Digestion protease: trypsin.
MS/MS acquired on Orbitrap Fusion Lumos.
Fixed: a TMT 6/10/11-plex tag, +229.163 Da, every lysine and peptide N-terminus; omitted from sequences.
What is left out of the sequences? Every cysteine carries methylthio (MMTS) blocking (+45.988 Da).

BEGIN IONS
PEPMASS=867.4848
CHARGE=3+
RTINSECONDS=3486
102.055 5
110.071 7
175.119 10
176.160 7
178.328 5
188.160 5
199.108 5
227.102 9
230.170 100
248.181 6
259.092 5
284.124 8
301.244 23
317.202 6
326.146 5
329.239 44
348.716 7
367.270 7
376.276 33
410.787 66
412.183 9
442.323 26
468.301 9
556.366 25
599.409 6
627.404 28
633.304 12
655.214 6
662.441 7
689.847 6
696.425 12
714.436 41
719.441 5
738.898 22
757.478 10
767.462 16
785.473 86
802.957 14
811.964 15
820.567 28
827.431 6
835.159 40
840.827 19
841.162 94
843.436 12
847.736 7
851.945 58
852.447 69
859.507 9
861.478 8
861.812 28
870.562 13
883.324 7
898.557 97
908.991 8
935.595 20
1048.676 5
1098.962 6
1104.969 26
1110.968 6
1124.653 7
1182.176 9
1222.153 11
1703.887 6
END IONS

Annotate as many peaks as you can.
imm. E 102.055, internal-PE-CO 199.108, internal-PE 227.102, intact tag 230.170, internal-PEG 284.124, a1 301.244, b1 329.239, y2^2 367.270, y1 376.276, y3^2 410.787, internal-PEGQ 412.183, b2 442.323, y4^2 468.301, b3 556.366, a4 599.409, b4 627.404, internal-PEGQY(+79.97) 655.214, b5-H2O 696.425, b5 714.436, y8^2 738.898, a6 757.478, b6-H2O 767.462, b6 785.473, y3 820.567, y10-NH3^2 843.436, y10^2 851.945, y10^2+i 852.447, precursor-H2O^3 861.478, precursor-NH3^3 861.812, a7 870.562, b7 898.557, y4 935.595, y5 1048.676, b9 1124.653

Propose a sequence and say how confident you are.
VLNASAIPEGQY(+79.97)IDSKK
P(correct): 0.99

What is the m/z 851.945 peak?
The ion y10^2 accounts for m/z 851.945: the last 10 residues (PEGQYIDSKK), charge 2+.

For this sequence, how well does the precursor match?
The calculated m/z equals 867.4816; accordingly, the error equals +3.6 ppm.